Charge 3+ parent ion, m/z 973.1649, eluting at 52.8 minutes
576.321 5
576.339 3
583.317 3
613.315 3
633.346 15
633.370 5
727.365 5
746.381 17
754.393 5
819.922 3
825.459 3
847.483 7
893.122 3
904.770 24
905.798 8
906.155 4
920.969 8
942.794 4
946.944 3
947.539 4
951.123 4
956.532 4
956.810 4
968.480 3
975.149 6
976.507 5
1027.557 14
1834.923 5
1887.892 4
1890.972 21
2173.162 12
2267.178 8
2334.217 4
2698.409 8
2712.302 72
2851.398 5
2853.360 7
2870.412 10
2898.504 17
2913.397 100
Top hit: no confident match
Precursor neutral mass: 2916.473 Da

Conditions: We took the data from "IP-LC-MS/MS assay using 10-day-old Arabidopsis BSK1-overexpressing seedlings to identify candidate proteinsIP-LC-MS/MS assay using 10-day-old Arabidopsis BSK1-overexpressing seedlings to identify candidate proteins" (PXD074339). Organism: Arabidopsis thaliana. Proteins were cut into peptides with trypsin. Data were collected with CID fragmentation on timsTOF Pro.